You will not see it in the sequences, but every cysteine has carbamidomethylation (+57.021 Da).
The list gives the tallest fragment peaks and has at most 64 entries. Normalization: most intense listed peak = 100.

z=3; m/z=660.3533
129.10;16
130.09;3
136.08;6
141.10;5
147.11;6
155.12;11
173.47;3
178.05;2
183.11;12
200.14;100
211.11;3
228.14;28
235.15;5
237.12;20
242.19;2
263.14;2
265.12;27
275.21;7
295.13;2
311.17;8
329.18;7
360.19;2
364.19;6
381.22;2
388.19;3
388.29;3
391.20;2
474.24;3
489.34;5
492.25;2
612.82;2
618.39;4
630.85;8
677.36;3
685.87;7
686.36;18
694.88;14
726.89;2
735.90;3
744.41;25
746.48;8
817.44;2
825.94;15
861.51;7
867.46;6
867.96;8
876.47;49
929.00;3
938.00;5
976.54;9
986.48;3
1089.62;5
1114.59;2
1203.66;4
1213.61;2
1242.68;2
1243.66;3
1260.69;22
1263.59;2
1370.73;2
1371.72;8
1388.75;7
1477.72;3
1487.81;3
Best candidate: NITYVQGNLDDKETLKK (confidence 99%)
Modified residues: none
Formula: C86H143N23O30
Precursor mass error: +0.5 ppm
Cleavages seen: 15 of 16
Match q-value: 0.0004
Source protein: Putative dTDP-glucose 4,6-dehydratase (spcE, Q1Q652)
Protein's organism: Kuenenia stuttgartiensis
Neutral mass: 1978.038 Da
Residues whose order the peaks leave open: N1-I2
Peak labels:
y1-H2O+: 129.10
y1-NH3+: 130.09
imm(Y): 136.08
y1+: 147.11
a2+: 200.14
b2-NH3+: 211.11
b2+: 228.14
internal-YV-CO: 235.15
internal-TY-CO: 237.12
internal-LK: 242.19
internal-YV: 263.14
internal-TY: 265.12
y2+: 275.21
b3-H2O+: 311.17
b3+: 329.18
internal-TYV: 364.19
y3+: 388.29
internal-YVQ: 391.20
b4-H2O+: 474.24
y4+: 489.34
b4+: 492.25
y5+: 618.39
y11++: 630.85
y12-H2O++: 685.87
y12-NH3++: 686.36
y12++: 694.88
y13-NH3++: 735.90
y13++: 744.41
y6+: 746.48
y14-NH3++: 817.44
y14++: 825.94
y7+: 861.51
y15-H2O++: 867.46
y15-NH3++: 867.96
y15++: 876.47
y8+: 976.54
y9+: 1089.62
y10+: 1203.66
y11-H2O+: 1242.68
y11-NH3+: 1243.66
y11+: 1260.69
y12-H2O+: 1370.73
y12-NH3+: 1371.72
y12+: 1388.75
y13+: 1487.81

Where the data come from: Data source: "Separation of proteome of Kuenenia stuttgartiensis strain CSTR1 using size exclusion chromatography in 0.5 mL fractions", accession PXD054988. Biological source: Candidatus Kuenenia stuttgartensis. Experimental condition: run type: fraction series; strain: CSTR1; material: cell extract; extract: size exclusion fraction F18 (0.5 mL); fraction: F18. Cleavage enzyme: trypsin. Note that the data were acquired on Orbitrap Fusion with HCD fragmentation.